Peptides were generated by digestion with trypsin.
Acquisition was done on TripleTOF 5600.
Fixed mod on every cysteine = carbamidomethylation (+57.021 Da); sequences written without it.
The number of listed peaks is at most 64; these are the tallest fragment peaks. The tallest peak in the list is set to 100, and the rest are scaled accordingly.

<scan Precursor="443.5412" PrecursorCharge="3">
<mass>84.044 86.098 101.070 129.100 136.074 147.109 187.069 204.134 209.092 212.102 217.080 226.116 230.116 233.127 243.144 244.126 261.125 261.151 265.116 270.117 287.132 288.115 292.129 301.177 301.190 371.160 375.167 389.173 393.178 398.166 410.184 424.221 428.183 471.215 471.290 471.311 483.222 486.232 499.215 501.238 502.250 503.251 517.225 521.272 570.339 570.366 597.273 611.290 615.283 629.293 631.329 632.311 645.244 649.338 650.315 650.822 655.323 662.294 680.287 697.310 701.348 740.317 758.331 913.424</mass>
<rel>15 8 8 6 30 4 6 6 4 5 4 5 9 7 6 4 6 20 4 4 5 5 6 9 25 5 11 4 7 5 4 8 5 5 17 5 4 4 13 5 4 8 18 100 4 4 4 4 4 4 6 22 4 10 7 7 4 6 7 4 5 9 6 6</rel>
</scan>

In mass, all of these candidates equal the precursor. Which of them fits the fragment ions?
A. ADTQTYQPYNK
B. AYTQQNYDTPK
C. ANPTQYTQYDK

Answer: A (ADTQTYQPYNK). Counting the matched b and y ions gives 10 for A, 1 for B and 1 for C.

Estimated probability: 99%
What each peak is:
84.044 → immonium Q-NH3
101.070 → immonium Q
136.074 → immonium Y
187.069 → b2
217.080 → int. DT
226.116 → int. QP
233.127 → int. PY-CO
243.144 → y2-H2O
244.126 → y2-NH3
261.125 → int. PY
261.151 → y2
265.116 → int. TY
288.115 → b3
292.129 → int. YQ
375.167 → int. PYN
393.178 → int. QTY
398.166 → b4-H2O
424.221 → y3
499.215 → b5-H2O
517.225 → b5
521.272 → y4
629.293 → y10++
632.311 → y5-NH3
649.338 → y5
680.287 → b6
913.424 → y7